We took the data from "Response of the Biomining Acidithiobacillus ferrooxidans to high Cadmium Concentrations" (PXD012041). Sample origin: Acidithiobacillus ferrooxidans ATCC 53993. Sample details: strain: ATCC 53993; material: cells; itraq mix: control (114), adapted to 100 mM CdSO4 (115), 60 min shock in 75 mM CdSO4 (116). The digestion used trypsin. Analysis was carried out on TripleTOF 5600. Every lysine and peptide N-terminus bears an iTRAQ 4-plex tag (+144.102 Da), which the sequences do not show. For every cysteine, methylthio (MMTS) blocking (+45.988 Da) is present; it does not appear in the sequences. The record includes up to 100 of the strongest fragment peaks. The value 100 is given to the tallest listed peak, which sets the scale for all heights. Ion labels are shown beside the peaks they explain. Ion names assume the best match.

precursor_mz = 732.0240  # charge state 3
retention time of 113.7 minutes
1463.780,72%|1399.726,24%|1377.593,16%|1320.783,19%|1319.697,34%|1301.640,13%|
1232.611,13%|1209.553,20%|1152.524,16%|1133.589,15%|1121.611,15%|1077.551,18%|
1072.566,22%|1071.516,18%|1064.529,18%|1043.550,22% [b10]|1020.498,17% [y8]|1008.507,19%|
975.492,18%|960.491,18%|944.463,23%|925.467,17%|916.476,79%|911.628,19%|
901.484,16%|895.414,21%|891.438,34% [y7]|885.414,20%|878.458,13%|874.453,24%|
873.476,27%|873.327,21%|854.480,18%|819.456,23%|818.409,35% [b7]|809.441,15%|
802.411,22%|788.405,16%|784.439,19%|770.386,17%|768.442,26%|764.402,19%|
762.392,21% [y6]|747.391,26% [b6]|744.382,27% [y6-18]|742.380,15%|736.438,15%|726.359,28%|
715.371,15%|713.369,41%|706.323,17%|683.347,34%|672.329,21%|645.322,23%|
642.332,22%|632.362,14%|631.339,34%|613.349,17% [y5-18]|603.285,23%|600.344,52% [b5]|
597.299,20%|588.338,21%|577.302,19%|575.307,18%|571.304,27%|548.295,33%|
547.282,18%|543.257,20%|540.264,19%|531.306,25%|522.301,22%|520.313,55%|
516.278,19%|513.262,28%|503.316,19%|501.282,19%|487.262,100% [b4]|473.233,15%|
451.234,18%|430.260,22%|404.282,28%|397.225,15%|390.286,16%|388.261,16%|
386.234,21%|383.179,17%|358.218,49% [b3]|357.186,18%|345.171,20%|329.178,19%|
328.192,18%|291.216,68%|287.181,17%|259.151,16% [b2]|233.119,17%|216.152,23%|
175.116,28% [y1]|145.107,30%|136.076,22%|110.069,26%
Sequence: GGVEIM(+15.99)APAGMEEMTNQLR
Assignment confidence: 0.80
Other possibilities: GGVEIMAPAGM(+15.99)EEMTNQLR - 0.15
The doubt is over which residue is modified.
From protein: ATP-dependent protease ATPase subunit HslU (hslU, B5ENS6)
Residues: 178-196
Taxon: Acidithiobacillus ferrooxidans
Observed mass: 2193.050 Da